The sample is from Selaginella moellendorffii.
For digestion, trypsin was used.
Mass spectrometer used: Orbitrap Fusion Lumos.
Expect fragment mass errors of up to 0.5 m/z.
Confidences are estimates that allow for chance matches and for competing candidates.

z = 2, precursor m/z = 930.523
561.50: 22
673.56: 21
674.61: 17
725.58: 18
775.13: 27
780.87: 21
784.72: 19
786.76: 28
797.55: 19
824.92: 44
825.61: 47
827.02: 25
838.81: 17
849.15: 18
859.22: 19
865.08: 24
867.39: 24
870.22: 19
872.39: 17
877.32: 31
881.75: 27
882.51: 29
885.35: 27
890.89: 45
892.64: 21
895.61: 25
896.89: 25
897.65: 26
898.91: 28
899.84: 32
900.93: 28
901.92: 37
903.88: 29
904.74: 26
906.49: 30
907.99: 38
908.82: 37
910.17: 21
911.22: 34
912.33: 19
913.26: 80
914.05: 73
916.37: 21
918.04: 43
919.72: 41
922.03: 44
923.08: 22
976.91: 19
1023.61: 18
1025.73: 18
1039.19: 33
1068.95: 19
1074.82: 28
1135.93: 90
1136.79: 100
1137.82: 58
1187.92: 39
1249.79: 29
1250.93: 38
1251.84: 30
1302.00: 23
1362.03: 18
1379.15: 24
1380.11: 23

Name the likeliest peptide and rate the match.
- VIVGIENPHDIIVQSAR: 98%

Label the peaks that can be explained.
y(6) 673.56
b(7) 725.58
y(14)^2+ 775.13
y(7) 786.76
y(15)^2+ 824.92
y(8) 901.92
b(10) 1074.82
y(10) 1135.93
b(11) 1187.92
y(11) 1249.79

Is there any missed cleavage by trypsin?
There are none.

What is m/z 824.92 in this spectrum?
At m/z 824.92: y(15)^2+, corresponding to the last 15 residues (VGIENPHDIIVQSAR), charge 2+.

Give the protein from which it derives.
40S ribosomal protein SA (SELMODRAFT_36118, D8R6P7), residues 58 to 74.